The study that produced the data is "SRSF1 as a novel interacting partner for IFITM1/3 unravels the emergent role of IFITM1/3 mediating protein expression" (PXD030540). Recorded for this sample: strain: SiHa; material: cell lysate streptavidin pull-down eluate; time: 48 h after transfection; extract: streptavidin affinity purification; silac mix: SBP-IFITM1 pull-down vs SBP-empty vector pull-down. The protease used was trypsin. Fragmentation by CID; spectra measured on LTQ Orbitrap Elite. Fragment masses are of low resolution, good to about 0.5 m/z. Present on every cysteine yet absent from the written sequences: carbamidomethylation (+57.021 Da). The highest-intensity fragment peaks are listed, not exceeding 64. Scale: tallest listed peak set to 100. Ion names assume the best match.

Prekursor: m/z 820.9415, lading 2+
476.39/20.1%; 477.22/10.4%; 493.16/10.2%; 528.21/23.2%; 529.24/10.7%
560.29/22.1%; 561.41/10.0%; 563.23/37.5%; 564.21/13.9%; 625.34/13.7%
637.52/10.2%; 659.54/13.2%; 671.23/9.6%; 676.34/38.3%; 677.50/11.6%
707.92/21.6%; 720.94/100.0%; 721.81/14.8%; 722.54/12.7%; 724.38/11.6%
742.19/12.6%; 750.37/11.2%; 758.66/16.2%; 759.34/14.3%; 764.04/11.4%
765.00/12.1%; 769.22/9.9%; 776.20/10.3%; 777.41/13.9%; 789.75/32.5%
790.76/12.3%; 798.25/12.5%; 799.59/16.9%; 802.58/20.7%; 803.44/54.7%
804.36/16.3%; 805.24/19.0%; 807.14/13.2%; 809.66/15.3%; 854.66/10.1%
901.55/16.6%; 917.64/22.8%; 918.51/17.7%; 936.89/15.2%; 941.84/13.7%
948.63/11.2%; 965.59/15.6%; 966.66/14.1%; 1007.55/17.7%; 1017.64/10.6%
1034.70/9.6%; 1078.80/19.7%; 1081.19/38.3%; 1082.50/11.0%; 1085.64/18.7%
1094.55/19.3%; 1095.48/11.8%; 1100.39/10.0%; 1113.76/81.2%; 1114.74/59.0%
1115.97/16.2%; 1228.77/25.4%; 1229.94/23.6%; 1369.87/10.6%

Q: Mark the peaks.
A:
y4+	476.39
y5+	563.23
y6+	676.34
y7+	789.75
y8+	917.64
y10+	1113.76
y11+	1228.77
b6+	528.21
b7+	625.34
b8+	724.38
b10+	965.59
b11+	1078.80
b14+	1369.87
y6-NH3+	659.54
b10-NH3+	948.63
b6+ iso1	529.24
y5+ iso1	564.21
y6+ iso1	677.50
y7+ iso1	790.76
y10+ iso1	1114.74
y11+ iso1	1229.94

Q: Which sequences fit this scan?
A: LGGGQDPVQLLSGFPR
Reliability: 0.99

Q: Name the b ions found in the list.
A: b6, b7, b8, b10, b11 and b14.

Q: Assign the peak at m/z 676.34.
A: m/z 676.34 represents y6+, namely the last 6 residues (LSGFPR), charge 1+.

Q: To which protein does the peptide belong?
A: UBX domain-containing protein 1 (UBXN1, Q04323), residues 251 to 266.